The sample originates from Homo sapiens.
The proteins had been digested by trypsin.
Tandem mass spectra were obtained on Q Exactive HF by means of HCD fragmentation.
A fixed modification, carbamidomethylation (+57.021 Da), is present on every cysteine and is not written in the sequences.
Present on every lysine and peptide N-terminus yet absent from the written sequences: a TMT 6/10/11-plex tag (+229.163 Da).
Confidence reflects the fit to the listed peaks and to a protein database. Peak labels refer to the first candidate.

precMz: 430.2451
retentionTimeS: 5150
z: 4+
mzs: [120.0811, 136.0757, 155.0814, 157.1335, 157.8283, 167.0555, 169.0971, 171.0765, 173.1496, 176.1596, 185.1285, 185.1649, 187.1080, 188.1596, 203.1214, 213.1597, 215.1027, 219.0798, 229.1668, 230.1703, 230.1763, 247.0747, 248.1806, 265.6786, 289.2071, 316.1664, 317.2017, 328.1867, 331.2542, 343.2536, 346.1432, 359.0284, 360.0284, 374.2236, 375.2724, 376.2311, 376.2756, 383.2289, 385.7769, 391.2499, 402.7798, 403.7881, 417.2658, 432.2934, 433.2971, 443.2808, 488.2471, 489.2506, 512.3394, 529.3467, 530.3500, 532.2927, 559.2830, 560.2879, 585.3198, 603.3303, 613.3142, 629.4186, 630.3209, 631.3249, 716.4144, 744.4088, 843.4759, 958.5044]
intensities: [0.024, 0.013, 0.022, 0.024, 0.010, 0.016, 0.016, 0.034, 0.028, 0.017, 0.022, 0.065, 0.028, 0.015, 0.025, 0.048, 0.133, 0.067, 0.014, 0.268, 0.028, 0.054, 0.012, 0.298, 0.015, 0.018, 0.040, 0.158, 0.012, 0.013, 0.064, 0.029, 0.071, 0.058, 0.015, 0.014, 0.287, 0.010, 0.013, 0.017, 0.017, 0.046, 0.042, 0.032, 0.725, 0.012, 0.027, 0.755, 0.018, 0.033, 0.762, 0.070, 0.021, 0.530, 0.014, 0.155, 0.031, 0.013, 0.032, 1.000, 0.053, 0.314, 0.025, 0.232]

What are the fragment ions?
376.2756: y1, 433.2971: y2, 530.3500: y3, 265.6786: y3++, 629.4186: y4, 317.2017: b1, 374.2236: b2, 489.2506: b3, 560.2879: b4, 631.3249: b5, 744.4088: b6, 843.4759: b7, 958.5044: b8, 512.3394: y3-H2O, 613.3142: b5-H2O, 289.2071: a1, 532.2927: a4, 603.3303: a5, 716.4144: a6, 155.0814: int(PG), 157.1335: int(AI-CO), 185.1285: int(AI), 185.1649: int(IV-CO), 187.1080: int(VD-CO), 213.1597: int(IV), 215.1027: int(VD), 219.0798: int(DM-CO), 247.0747: int(DM), 328.1867: int(IVD), 346.1432: int(VDM), 230.1703: intact tag

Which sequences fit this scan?
SGDAAIVDMVPGK
Reliability: 99%

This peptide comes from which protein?
Elongation factor 1-alpha 1 (EEF1A1, P68104), residues 396 to 408; it is shared, with other genes numbering 1.

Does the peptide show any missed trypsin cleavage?
None present.